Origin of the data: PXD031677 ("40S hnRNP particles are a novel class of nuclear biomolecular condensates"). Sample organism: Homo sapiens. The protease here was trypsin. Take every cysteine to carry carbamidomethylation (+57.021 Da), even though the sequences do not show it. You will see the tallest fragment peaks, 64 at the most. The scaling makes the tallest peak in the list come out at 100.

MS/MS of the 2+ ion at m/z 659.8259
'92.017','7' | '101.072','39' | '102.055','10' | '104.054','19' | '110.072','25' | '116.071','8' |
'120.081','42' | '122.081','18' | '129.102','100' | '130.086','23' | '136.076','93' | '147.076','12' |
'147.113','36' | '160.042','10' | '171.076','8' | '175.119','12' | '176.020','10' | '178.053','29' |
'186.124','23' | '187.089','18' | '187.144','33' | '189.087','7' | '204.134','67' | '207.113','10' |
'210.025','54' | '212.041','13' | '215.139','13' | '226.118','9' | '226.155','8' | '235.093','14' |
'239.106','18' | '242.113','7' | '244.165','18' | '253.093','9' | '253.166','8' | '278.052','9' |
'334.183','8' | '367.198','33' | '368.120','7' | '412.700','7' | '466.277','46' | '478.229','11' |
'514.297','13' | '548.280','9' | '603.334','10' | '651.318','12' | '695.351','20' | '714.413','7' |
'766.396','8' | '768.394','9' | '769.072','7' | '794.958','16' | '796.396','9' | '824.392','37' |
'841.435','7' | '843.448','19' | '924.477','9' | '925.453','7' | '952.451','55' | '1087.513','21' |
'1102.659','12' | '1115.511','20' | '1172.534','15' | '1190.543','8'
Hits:
#1 LRDYFEQYGK - 0.99
Formula: C61H87N15O18
Calculated mass: 1317.6354 Da
Intensity explained: 54%
Bonds covered: 6 of 9
Order taken from the database: L1-Y4
Fragment ions:
| m/z | ion |
|---|---|
| 101.072 | imm(Q) |
| 102.055 | imm(E) |
| 120.081 | imm(F) |
| 129.102 | y1-H2O |
| 130.086 | y1-NH3 |
| 136.076 | imm(Y) |
| 147.113 | y1 |
| 186.124 | y2-H2O |
| 204.134 | y2 |
| 253.166 | b2-NH3 |
| 367.198 | y3 |
| 412.700 | b6²⁺ |
| 478.229 | y4-NH3 |
| 548.280 | b4 |
| 651.318 | precursor-NH3²⁺ |
| 695.351 | b5 |
| 796.396 | a6 |
| 824.392 | b6 |
| 952.451 | b7 |
| 1087.513 | a8 |
| 1115.511 | b8 |
| 1172.534 | b9 |